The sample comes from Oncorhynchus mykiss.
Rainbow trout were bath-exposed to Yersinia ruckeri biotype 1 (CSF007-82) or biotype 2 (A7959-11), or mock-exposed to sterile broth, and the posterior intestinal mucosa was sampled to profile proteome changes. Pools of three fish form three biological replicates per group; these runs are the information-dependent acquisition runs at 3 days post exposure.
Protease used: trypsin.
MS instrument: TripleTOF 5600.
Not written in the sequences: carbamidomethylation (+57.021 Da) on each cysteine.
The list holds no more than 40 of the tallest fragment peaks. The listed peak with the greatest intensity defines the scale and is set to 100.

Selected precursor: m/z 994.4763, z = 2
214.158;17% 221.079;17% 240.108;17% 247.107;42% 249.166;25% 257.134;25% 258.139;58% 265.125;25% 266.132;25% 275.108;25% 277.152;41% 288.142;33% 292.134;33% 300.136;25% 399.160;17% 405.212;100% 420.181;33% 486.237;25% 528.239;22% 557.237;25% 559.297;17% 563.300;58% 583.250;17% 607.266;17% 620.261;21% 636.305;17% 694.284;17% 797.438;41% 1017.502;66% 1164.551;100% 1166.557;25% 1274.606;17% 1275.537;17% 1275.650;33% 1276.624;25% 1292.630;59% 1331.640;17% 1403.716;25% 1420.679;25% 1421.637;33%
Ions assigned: 563.30 y5+; 1017.50 y9+; 1164.55 y10+; 1292.63 y11+; 1420.68 y12+; 277.15 b2+; 405.21 b3+; 1274.61 y11-H2O+; 583.25 internal-YQYQ
Putative IDs:
1. IYQYQQFGYSFTSVEK (90%)
Calculated monoisotopic mass: 1986.9363 Da | Cleavages seen: 7 of 15 | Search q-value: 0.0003 | Precursor neutral mass: 1986.938 Da | Residues whose order the peaks leave open: I1-Y2, G8-F11, T12-K16